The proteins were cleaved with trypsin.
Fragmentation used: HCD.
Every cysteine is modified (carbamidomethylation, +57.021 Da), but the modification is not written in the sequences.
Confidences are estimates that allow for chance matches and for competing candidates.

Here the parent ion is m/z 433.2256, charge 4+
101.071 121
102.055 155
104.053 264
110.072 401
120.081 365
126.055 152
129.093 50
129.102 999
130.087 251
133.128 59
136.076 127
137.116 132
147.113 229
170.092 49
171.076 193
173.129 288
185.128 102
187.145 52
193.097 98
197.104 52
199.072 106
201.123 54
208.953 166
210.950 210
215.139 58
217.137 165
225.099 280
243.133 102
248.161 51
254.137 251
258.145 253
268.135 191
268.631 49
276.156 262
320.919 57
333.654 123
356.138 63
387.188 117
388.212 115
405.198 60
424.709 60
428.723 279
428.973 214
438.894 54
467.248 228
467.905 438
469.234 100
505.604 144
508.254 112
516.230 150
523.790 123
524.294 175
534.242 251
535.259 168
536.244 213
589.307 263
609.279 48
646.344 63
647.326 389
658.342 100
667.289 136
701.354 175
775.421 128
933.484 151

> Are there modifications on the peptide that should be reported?
No modification to report.

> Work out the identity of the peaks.
a1+ (101.07); Imm-E (102.06); Imm-M (104.05); Imm-H (110.07); y1-H2O+ (129.10); y1-NH3+ (130.09); y1+ (147.11); internal SL-CO (173.13); internal SH-CO (197.10); b2-NH3+ (199.07); internal SL (201.12); internal LE-CO (215.14); internal SH (225.10); internal LE (243.13); y2-H2O+ (258.15); b5-H2O++ (268.14); b5-NH3++ (268.63); y2+ (276.16); b6-H2O++ (333.65); internal SHM (356.14); y3-H2O+ (387.19); y6++ (388.21); y3+ (405.20); precursor-H2O++++ (428.72); precursor-NH3++++ (428.97); y11+++ (438.89); y8++ (467.25); y12+++ (467.91); b9-H2O++ (469.23); y13+++ (505.60); y4-H2O+ (516.23); y9++ (523.79); y4+ (534.24); b5-H2O+ (535.26); b5-NH3+ (536.24); y10++ (589.31); y5+ (647.33); b6-NH3+ (667.29); y12++ (701.35); y6+ (775.42); y8+ (933.48)

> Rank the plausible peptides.
QSLSHMLSAKLEEEK 0.99

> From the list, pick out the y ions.
y1, y2, y3, y4, y5, y6, y8, y9, y10, y11, y12 and y13.

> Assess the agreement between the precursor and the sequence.
Compared with the calculated m/z (433.2252), the error amounts to +1.0 ppm.